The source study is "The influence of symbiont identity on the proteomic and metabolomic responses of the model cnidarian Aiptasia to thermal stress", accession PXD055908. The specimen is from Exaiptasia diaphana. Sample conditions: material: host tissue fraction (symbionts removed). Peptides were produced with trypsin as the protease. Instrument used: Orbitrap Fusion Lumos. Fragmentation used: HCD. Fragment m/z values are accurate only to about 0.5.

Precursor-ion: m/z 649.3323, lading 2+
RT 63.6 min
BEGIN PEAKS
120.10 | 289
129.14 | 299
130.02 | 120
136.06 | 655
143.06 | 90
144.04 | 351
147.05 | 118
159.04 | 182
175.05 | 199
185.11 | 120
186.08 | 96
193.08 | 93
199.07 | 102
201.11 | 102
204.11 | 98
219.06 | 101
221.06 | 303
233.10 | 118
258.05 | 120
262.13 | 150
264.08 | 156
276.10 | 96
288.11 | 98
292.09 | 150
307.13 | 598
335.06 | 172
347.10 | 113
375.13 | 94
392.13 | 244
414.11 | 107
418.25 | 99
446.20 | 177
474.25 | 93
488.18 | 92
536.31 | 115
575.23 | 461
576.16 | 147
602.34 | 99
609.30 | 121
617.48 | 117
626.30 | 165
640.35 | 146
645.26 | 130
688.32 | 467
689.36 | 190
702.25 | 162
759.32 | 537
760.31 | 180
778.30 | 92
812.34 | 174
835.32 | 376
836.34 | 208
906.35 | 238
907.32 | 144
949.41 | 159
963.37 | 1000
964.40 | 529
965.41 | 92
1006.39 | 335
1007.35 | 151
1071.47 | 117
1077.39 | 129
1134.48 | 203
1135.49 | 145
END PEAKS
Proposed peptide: YGAGNFITE(cam)LR
Conf.: strong, 90%
Other contenders: none found
Formula: C58H88N16O18 | Matched intensity: 35% | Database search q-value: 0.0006 | Protein match: Gelsolin-like domain-containing protein (A0A913XRI9) | Precursor neutral mass: 1296.650 Da
Peak assignments:
| m/z | ion |
|---|---|
| 175.05 | y1 |
| 288.11 | y2 |
| 474.25 | y3 |
| 575.23 | y4 |
| 688.32 | y5 |
| 835.32 | y6 |
| 418.25 | y6^2 |
| 949.41 | y7 |
| 1006.39 | y8 |
| 1077.39 | y9 |
| 1134.48 | y10 |
| 221.06 | b2 |
| 292.09 | b3 |
| 193.08 | a2 |
| 264.08 | a3 |
| 640.35 | precursor-H2O^2 |
| 120.10 | immonium F |
| 576.16 | y4+i |
| 689.36 | y5+i |
| 836.34 | y6+i |
| 1007.35 | y8+i |
| 1135.49 | y10+i |